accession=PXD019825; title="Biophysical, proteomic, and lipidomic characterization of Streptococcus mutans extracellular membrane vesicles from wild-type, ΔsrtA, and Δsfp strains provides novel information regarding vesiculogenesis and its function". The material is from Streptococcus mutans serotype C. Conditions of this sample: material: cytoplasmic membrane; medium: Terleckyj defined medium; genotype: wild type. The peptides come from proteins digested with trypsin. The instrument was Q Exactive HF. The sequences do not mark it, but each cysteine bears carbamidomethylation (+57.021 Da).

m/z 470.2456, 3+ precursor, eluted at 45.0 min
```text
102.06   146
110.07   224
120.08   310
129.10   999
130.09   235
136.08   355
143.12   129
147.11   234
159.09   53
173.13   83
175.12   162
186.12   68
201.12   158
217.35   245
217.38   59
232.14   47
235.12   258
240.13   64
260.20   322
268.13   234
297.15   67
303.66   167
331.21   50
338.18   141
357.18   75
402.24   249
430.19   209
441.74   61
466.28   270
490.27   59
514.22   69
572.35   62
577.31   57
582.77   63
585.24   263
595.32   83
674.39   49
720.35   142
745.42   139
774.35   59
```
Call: GKEDPHAWLDLK, probability 99%
Calculated mass: 1407.7147 Da
Explained intensity: 45%
Cleavages seen: 7 of 11
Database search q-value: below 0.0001
Taxon: Streptococcus mutans
Precursor neutral mass: 1407.715 Da
Annotation: y1-18 = 129.10; y2 = 260.20; y1-17 = 130.09; y1 = 147.11; immonium H = 110.07; b4 = 430.19; immonium E = 102.06; int. PHAWLD = 720.35; y6 = 745.42; b2 = 186.12; b3-18 = 297.15; y7^2 = 441.74; y8^2 = 490.27; immonium W = 159.09; y5 = 674.39